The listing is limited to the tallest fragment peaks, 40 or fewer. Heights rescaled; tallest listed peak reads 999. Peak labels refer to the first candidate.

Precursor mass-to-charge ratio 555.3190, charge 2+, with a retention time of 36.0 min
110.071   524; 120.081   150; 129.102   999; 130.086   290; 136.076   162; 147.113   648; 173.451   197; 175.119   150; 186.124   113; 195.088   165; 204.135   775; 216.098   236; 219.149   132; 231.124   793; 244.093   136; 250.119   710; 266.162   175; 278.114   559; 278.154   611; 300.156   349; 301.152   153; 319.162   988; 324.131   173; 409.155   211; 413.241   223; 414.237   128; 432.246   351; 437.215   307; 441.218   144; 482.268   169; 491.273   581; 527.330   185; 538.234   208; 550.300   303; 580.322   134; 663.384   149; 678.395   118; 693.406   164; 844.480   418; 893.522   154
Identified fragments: 129.102 y1-H2O | 319.162 y3 | 204.135 y2 | 147.113 y1 | 491.273 y9²⁺ | 110.071 imm. H | 844.480 y8 | 432.246 y4 | 300.156 int. GEI | 437.215 int. HGEI | 130.086 y1-NH3 | 413.241 int. GEII | 266.162 b2 | 324.131 int. HGE | 482.268 b9²⁺ | 301.152 y3-H2O | 414.237 y4-H2O | 678.395 b6 | 186.124 y2-H2O
Peptide call: KHGEIILN[+0.9840]GK
How sure: 0.99
Modifications: deamidation on N8
Monoisotopic mass: 1108.6241 Da
Explained intensity: 57%
Bonds covered: 6 of 9
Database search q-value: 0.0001
Neutral mass: 1108.623 Da
Order not shown by the fragments: G3-I6

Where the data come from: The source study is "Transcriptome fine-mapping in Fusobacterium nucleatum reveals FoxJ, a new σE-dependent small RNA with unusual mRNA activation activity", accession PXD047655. This sample is of Fusobacterium nucleatum subsp. nucleatum ATCC 23726 origin. Experimental condition: strain: ATCC 23726; material: cells; genome: NZ_CP028109.1. Digestion protease: trypsin. MS instrument: Orbitrap Fusion | fragmentation: HCD.